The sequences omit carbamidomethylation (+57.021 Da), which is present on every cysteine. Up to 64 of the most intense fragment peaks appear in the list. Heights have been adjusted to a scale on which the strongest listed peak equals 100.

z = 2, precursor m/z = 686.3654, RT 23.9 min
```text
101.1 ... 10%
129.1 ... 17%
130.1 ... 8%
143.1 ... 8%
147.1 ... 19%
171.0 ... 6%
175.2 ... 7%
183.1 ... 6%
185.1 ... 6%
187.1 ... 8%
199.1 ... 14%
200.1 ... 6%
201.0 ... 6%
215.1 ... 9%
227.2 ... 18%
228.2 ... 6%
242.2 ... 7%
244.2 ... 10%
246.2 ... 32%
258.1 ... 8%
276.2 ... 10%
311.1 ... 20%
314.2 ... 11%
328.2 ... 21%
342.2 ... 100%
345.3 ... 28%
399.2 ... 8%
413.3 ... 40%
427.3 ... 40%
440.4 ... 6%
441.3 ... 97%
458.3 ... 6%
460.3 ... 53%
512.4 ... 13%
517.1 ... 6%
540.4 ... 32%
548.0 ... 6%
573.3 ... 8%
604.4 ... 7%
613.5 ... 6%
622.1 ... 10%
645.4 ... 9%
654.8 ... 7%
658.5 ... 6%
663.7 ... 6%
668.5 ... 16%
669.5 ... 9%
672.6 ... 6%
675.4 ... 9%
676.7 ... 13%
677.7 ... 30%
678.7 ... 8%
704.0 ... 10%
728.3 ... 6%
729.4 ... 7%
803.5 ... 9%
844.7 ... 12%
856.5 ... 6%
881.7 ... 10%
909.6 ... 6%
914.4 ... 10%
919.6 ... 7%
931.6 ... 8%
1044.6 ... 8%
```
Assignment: QAQLQQASAAVEK (prob. 99%)
PTMs: none
Chemical formula: C57H98N18O21
Intensity explained: 35%
Cleavages seen: 7 of 12
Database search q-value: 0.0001
From protein: Structural maintenance of chromosomes protein (TGME49_231170, S8F2V2)
Residues: 1121-1133
Observed mass: 1370.716 Da
Annotated peaks:
441.3,b4
413.3,a4
677.7,p-18^2
328.2,b3
311.1,b3-17
147.1,y1
129.1,y1-18
276.2,y2
101.1,a1
914.4,y9-17
675.4,y7
803.5,y8
1044.6,y10
931.6,y9
258.1,y2-18
604.4,y6
183.1,b2-17
909.6,b9-17

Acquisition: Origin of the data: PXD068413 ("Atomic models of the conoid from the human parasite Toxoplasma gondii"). Species of origin: Toxoplasma gondii. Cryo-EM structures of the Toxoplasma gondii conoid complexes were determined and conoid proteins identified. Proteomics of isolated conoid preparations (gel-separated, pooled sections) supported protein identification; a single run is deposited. Cleaved with trypsin. The instrument used was Orbitrap Eclipse. MS2 resolution: low (0.5 m/z tolerance).